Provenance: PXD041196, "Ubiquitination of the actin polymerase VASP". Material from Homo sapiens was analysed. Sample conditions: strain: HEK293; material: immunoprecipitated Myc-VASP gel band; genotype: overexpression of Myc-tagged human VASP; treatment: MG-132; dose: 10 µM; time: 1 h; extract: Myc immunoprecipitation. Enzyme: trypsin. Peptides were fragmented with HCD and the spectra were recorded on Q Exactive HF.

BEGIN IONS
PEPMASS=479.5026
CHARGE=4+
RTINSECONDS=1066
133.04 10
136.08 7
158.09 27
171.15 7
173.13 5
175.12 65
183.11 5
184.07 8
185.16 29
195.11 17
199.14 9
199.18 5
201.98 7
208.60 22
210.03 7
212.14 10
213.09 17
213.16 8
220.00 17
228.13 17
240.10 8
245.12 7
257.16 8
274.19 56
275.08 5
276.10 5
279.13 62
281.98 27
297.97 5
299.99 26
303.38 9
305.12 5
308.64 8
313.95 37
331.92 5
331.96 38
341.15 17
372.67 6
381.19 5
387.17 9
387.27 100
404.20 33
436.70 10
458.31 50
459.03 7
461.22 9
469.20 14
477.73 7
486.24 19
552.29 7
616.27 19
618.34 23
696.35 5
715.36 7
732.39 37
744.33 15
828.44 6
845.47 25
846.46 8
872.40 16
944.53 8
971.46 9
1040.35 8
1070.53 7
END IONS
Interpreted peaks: {"387.27": "y3", "175.12": "y1", "274.19": "y2", "458.31": "y4", "732.39": "y6", "404.20": "b3", "185.16": "int(VI-CO)", "158.09": "y1-NH3", "845.47": "y7", "618.34": "y5", "616.27": "b5", "486.24": "b8 2+", "213.09": "int(PD)", "228.13": "int(QV)", "341.15": "int(QPD)", "872.40": "b7", "744.33": "b6", "469.20": "int(QPDQ)", "133.04": "imm(C(cam))", "436.70": "b7 2+", "212.14": "b2-CH4SO", "971.46": "b8", "199.14": "int(VV)", "387.17": "b3-NH3", "308.64": "b5 2+", "213.16": "int(VI)", "257.16": "y2-NH3", "944.53": "y8", "715.36": "y6-NH3", "171.15": "int(VV-CO)", "1070.53": "b9", "372.67": "b6 2+", "828.44": "y7-NH3", "276.10": "int(M[Oxidation]Q)", "275.08": "int(NC[Carbamidomethyl])"}
Top candidate: KM[Oxidation]QPDQQVVINC[Carbamidomethyl]AIVR [99%]
Precursor error: -0.1 ppm | Intensity explained: 65% | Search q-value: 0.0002 | From protein: Vasodilator-stimulated phosphoprotein (VASP, P50552) | Taxon: Homo sapiens | Stretches of unproven order: K1-Q3, P4-D5